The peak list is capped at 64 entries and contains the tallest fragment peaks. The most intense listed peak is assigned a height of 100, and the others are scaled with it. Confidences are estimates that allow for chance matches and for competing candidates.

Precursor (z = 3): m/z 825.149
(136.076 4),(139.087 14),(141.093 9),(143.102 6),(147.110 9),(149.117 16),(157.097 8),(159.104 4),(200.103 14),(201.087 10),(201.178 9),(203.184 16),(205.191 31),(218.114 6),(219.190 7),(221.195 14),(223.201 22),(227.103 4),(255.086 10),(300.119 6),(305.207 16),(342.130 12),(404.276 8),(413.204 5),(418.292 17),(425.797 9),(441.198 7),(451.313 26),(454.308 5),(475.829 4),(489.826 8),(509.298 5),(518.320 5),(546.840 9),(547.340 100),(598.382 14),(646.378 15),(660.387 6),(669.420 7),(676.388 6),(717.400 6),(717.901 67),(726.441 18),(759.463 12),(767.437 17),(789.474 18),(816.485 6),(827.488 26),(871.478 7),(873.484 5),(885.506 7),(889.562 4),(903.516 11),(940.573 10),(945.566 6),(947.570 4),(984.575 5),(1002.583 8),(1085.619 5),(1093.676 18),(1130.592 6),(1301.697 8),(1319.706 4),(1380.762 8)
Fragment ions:
- 451.313: y1+ +K(itraq8)
- 598.382: y2+ +F
- 669.420: y3+ +A
- 726.441: y4+ +G
- 827.488: y5+ +T
- 940.573: y6+ +I
- 1380.762: y10+
- 418.292: b1+ +(itraq8)-L
- 425.797: b2++ +K(itraq8)
- 454.308: b3++ +G
- 489.826: b4++ +A
- 1093.676: b5+ +D
- 547.340: b5++
- 660.387: b7++ +PE
- 717.901: b8++ +D
- 767.437: b9++ +V
- 227.103: int. PE
- 342.130: int. DPE
- 441.198: int. PEDV
- 676.388: int. K(itraq8)GAD
Top candidate: (itraq8)-LK(itraq8)GADPEDVITGAFK(itraq8)
ID confidence: 99%
PTMs: an iTRAQ 8-plex tag on the N-terminus, an iTRAQ 8-plex tag on K2 and an iTRAQ 8-plex tag on K15; Bond coverage: 13 of 14; Neutral mass: 2472.425 Da; Order taken from the database: P6-E7

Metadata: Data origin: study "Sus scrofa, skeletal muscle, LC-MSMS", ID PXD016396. Source species: Sus scrofa domesticus. Experimental condition: run type: fraction series; strain: Duroc x Landrace x Large White crossbred; material: longissimus dorsi skeletal muscle; multiplexed diets: control (1.31% lysine), lysine deficiency (0.83% lysine), lysine rescue, pooled reference; fraction: 14. Proteolysis: trypsin. Spectra were acquired by HCD fragmentation; the instrument was Orbitrap Fusion.